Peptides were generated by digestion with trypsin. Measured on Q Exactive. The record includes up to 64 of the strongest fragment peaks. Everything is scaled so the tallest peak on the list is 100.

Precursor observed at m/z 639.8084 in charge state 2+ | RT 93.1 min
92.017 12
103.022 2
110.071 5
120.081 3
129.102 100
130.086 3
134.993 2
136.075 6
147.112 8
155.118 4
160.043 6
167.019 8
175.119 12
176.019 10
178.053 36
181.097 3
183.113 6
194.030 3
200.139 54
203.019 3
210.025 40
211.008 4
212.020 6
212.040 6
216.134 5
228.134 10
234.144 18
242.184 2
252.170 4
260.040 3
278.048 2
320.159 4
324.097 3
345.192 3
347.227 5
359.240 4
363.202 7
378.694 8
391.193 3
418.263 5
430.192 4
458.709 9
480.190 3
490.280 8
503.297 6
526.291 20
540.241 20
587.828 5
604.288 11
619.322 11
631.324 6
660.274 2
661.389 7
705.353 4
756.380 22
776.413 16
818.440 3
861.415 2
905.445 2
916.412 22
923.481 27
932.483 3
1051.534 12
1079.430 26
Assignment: AKYC[Carbamidomethyl]HEMALR
Est. probability: 99%
Modifications: carbamidomethylation on C4
Molecular formula: C54H87N17O15S2
Calculated mass: 1277.6009 Da
Share of listed intensity explained: 30%
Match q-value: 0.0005
Measured neutral mass: 1277.602 Da
Residues the ladder does not order: A8-L9
What each peak is: [(110.07, "immonium H"), (136.08, "immonium Y"), (175.12, "y1"), (183.11, "b2-NH3"), (200.14, "b2"), (345.19, "b3-H2O"), (359.24, "y3"), (363.20, "b3"), (378.69, "y6^2"), (458.71, "y7^2"), (490.28, "y4"), (540.24, "y8^2"), (604.29, "y9^2"), (619.32, "y5"), (756.38, "y6"), (916.41, "y7")]